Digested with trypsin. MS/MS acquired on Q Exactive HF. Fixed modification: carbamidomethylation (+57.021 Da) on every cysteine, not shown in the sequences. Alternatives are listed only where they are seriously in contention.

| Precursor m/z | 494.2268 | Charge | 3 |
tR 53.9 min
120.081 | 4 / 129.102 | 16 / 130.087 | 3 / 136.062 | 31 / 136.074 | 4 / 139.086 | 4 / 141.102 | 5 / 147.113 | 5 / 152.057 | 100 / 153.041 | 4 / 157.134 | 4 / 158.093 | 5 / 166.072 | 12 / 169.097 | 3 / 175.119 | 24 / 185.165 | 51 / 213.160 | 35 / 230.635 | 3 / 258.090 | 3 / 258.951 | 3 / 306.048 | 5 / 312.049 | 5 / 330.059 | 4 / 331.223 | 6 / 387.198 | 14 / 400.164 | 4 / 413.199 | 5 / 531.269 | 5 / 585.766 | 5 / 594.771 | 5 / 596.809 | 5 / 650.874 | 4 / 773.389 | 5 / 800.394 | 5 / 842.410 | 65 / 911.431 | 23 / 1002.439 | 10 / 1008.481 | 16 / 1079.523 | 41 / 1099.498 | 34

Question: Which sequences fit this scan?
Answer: VLAPCS(ph)PSEERR (near certain, 99%)

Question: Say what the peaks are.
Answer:
* 175.119 = y1
* 331.223 = y2
* 230.635 = y3++
* 773.389 = y6
* 387.198 = y6++
* 213.160 = b2
* 158.093 = y1-NH3
* 842.410 = y7-H3PO4
* 1002.439 = y8-H3PO4
* 1099.498 = y9-H3PO4
* 585.766 = y10-H3PO4++
* 185.165 = a2
* 141.102 = internal AP-CO
* 169.097 = internal AP
* 258.090 = internal PC

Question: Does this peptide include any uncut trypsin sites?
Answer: The peptide has 1, after R11.

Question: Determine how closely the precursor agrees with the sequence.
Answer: By calculation the m/z is 494.2253, which means an error of +3.0 ppm.

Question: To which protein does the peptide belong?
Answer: Kinase (Itpkb, B2RXC2), residues 195 to 206.

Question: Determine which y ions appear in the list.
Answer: y1, y2, y3 and y6.